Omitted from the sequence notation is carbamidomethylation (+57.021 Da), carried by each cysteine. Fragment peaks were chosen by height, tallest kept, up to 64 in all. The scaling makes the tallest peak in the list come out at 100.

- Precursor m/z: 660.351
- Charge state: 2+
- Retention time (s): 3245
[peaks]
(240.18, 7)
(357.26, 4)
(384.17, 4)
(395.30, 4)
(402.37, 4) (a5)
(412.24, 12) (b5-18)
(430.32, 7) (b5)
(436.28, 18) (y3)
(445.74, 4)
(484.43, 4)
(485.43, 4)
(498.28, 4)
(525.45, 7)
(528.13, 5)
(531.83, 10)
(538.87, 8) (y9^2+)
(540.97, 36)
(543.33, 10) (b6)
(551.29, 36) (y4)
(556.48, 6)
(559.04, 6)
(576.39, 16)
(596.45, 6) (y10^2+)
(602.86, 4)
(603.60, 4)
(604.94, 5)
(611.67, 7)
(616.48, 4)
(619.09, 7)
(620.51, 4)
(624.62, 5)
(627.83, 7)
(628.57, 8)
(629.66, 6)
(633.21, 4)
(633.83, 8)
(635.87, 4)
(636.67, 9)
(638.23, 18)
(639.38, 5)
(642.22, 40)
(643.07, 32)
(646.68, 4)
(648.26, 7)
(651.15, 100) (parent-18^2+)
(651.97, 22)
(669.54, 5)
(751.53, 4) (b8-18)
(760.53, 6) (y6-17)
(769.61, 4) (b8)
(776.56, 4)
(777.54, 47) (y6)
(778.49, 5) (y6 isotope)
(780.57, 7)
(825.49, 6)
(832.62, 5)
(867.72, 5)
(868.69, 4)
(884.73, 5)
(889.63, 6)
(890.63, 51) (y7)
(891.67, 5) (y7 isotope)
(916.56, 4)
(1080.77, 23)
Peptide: AGDSVILIDNHR(+10) (prob. 99%)
Modifications: a heavy SILAC label on R12
Share of listed intensity explained: 44%
Backbone bonds with an ion: 6 of 11
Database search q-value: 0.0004
From protein: Alanine racemase (alr, A6QIR5)
Protein positions: 325-336
Residues whose order the peaks leave open: A1-G2, S4-V5, N10-R12

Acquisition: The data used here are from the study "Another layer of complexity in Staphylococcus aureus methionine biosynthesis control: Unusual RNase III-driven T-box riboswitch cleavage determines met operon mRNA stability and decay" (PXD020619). Sampled organism(s): Staphylococcus aureus subsp. aureus str. Newman. The proteins had been digested by trypsin. MS/MS fragmentation: CID. Fragments were measured at unit resolution, so match them within 0.5 m/z.